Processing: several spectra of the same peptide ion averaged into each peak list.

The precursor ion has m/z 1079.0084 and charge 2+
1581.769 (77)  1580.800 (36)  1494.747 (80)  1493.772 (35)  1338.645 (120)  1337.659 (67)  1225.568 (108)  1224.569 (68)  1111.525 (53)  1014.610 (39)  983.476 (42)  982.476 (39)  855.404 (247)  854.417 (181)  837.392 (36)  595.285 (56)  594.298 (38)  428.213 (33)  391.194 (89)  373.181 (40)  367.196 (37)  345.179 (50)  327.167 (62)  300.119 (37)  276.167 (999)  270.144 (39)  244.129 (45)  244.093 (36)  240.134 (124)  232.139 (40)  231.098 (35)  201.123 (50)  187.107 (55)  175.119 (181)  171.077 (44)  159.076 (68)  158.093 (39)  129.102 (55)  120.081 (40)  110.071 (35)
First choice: GTVSTESGVLN(deam)QQPYGFN(deam)TR
Estimated confidence: 0.90
PTMs: deamidation on N11 and deamidation on N18
Intensity explained: 66%
Bonds covered: 8 of 19
Peak labels: imm. F = 120.08 | y1-NH3 = 158.09 | b2 = 159.08 | y1 = 175.12 | internal-VS = 187.11 | internal-TV = 201.12 | internal-TE = 231.10 | b3-H2O = 240.13 | internal-N(deam)Q = 244.09 | internal-SGV = 244.13 | y2 = 276.17 | b4-H2O = 327.17 | b4 = 345.18 | y3-H2O = 373.18 | y3 = 391.19 | b5-H2O = 428.21 | y5 = 595.29 | y7-H2O = 837.39 | y7 = 855.40 | y9 = 1111.53

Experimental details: Sample: Escherichia coli. The data were collected using HCD fragmentation.